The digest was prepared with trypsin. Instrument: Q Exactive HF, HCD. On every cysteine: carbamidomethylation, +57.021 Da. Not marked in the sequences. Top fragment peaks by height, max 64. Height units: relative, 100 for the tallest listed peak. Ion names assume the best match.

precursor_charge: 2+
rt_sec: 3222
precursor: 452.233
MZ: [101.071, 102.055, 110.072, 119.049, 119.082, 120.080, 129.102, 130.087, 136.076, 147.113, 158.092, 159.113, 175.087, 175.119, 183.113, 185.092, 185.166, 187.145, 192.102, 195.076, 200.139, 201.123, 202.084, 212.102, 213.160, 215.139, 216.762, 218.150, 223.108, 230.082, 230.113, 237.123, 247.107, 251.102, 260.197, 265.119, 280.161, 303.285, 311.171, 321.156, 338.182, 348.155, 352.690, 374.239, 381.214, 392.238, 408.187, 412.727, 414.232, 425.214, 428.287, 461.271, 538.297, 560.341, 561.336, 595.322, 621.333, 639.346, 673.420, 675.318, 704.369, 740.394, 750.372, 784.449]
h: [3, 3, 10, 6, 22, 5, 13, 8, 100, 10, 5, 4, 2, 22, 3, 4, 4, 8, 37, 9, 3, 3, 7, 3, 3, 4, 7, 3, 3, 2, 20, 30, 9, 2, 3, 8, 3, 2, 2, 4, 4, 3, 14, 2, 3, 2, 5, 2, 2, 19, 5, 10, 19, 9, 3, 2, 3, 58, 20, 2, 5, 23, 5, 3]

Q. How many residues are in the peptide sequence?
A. A total of 7 residues.

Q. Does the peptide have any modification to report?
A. No modifications to list.

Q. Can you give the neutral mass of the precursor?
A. It is 902.451 Da, since (m/z − 1.00728) × 2 gives that value.

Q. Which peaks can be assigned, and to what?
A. 136.076 -> Y immonium | 158.092 -> y1-17 | 175.119 -> y1 | 183.113 -> int. LS-18 | 187.145 -> int. TL-28 | 201.123 -> int. LS | 215.139 -> int. TL | 223.108 -> int. SY-28 | 237.123 -> a2 | 247.107 -> b2-18 | 251.102 -> int. SY | 265.119 -> b2 | 311.171 -> y5-18^2+ | 321.156 -> y2-17 | 338.182 -> y2 | 348.155 -> b3-18 | 408.187 -> y3-17 | 425.214 -> y3 | 538.297 -> y4 | 621.333 -> y5-18 | 639.346 -> y5 | 740.394 -> y6

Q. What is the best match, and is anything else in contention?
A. YTTLSYR
Estimated confidence: 99%
Likely also present: TQLVSNLK/2 at m/z 451.77, with 147.113 -> y1 | 230.113 -> b2 | 260.197 -> y2 | 374.239 -> y3 | 461.271 -> y4 | 560.341 -> y5 | 673.420 -> y6